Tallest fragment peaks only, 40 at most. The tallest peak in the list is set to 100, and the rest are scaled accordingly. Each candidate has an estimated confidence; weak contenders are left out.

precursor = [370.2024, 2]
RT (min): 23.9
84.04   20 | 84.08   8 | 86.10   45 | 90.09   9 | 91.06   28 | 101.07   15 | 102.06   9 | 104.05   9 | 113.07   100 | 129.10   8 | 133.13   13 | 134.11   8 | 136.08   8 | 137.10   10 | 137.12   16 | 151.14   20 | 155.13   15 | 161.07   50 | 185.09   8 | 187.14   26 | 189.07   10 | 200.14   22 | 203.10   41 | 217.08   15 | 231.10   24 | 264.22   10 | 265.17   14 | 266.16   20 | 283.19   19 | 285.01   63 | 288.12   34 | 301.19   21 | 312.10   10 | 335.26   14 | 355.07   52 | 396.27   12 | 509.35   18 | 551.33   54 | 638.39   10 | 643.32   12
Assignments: 551.33 y5, 161.07 a2, 86.10 imm L/I, 288.12 int SEA, 84.04 imm E-H2O, 151.14 y1, 335.26 y3, 133.13 y1-H2O, 189.07 b2, 264.22 y2, 104.05 imm M, 102.06 imm E, 134.11 y1-NH3
Top candidate: GMSEALK(+4) - near certain
Modifications: a SILAC label on K7
Monoisotopic mass: 738.3884 Da
Mass error: +2.5 ppm
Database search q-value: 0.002
Taxon: Homo sapiens
Measured neutral mass: 738.390 Da
Order taken from the database: G1-M2, S3-E4

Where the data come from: The sample under study is from Homo sapiens. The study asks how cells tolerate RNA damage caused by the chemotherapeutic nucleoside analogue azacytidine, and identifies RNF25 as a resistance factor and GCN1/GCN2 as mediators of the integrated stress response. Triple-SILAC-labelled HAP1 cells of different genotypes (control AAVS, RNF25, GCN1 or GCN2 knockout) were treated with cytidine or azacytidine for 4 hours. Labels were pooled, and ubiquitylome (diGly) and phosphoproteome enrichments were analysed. The sample: strain: HAP1; material: cells; dose: 5 µM; time: 4 hours; extract: diGly (ubiquitin remnant) peptide enrichment. Cleaved with trypsin. Peptides were fragmented with HCD and the spectra were recorded on Q Exactive Plus.